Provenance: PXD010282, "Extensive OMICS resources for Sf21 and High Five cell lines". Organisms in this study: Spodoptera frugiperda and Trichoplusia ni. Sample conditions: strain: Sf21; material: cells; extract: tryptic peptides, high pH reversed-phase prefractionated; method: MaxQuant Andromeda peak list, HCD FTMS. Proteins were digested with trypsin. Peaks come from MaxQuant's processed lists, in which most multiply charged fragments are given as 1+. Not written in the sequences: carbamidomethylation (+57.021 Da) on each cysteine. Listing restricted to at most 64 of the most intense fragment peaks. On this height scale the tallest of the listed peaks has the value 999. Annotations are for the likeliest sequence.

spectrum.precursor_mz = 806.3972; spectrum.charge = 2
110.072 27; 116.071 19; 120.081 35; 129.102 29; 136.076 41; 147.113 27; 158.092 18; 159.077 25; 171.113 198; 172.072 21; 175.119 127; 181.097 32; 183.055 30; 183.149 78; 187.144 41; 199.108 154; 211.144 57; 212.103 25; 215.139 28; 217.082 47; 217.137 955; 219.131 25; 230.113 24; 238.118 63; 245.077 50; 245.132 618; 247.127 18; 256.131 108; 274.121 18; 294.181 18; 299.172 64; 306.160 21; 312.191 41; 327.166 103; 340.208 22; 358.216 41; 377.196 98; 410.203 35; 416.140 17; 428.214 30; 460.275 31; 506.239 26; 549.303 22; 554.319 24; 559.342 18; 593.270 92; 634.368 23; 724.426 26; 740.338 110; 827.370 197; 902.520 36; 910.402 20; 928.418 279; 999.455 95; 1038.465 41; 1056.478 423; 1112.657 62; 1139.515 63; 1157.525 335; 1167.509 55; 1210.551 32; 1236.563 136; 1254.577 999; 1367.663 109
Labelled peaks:
175.119  y1
306.160  y2
377.196  y3
506.239  y4
593.270  y5
740.338  y6
827.370  y7
928.418  y8
999.455  y9
1056.478  y10
1157.525  y11
1254.577  y12
1367.663  y13
245.132  b2
358.216  b3
158.092  y1-NH3
910.402  y8-H2O
1038.465  y10-H2O
1139.515  y11-H2O
1236.563  y12-H2O
340.208  b3-H2O
217.137  a2
159.077  int TG
171.113  int PT-CO
181.097  int PT-H2O
183.149  int LP-CO
199.108  int PT
211.144  int LP
212.103  int TGA-H2O
217.082  int SE
230.113  int TGA
238.118  int PTG-H2O
256.131  int PTG
294.181  int LPT-H2O
312.191  int LPT
327.166  int PTGA
428.214  int PTGAT
120.081  immonium F
Rank 1: MILPTGATSFSEAMR
Confidence in the match: 0.99
Modified residues: none; Molecular formula: C69H114N18O22S2; Monoisotopic mass: 1610.7796 Da; Precursor mass error: +0.1 ppm; Cleavage: one end was not made by the enzyme; Residues the ladder does not order: M1-I2